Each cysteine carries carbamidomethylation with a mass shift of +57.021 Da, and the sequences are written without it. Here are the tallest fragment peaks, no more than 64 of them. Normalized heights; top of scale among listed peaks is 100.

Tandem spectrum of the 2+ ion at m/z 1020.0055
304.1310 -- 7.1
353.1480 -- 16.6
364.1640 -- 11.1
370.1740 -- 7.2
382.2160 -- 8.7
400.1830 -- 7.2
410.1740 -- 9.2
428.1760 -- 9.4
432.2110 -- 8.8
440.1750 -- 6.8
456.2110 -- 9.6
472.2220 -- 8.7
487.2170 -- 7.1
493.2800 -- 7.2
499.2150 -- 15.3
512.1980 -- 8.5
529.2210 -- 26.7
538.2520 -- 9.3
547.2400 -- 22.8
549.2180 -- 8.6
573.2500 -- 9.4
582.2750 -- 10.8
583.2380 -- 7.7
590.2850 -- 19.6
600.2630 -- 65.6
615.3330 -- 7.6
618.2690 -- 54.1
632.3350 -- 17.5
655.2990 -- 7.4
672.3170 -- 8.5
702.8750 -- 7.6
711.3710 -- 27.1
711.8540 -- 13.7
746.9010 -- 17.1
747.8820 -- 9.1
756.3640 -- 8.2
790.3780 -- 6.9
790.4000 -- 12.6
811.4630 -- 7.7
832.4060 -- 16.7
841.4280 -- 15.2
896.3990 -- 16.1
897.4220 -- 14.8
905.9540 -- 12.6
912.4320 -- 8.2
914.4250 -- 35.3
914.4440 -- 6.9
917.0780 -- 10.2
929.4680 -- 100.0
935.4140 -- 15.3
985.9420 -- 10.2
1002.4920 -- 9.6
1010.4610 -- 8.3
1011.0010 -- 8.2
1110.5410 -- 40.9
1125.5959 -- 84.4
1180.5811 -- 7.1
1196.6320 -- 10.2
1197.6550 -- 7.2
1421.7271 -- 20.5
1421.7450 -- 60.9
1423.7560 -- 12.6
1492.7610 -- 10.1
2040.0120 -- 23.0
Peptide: ASAETSAPQAPVPAESQELR [fairly confident, 90%]
Modifications: none
Chemical formula: C85H139N25O33
Mass error: -0.1 ppm
Backbone bonds with an ion: 8 of 19
Protein match: GST N-terminal domain-containing protein (CHLRE_06g261500v5, A0A2K3DMQ1)
Location: 29-48
Species: Chlamydomonas reinhardtii
Order taken from the database: A1-T5, P8-Q9, P11-V12, A14-E15, S16-R20
Ion assignments:
632.3350 y5
832.4060 y7
929.4680 y8
1125.5959 y10
1196.6320 y11
1421.7450 y13
711.3710 y13²⁺
1492.7610 y14
746.9010 y14²⁺
790.4000 y15²⁺
547.2400 b6
618.2690 b7
914.4250 b10
1110.5410 b12
912.4320 y8-NH3
529.2210 b6-H2O
600.2630 b7-H2O
896.3990 b10-H2O
1011.0010 precursor-H2O²⁺
493.2800 internal PQAPV

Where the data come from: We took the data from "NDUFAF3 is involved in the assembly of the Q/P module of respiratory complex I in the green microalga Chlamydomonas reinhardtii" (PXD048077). This one is from Chlamydomonas reinhardtii. The study asks how mitochondrial complex I, including the ferredoxin bridge and carbonic anhydrase domain, is assembled in Chlamydomonas reinhardtii, focusing on the assembly factor NDUFAF3. Mitochondria from a strain with C-terminally 3xFLAG-tagged NDUFAF3 were used for anti-FLAG immunoprecipitations, compared with wild-type mitochondria. Protein G immunoprecipitations with or without TYKY antibodies were also run, and interacting proteins were identified by mass spectrometry. Experimental condition: material: purified mitochondria; extract: immunoprecipitation eluate. Proteolysis: trypsin. The instrument used was Q Exactive.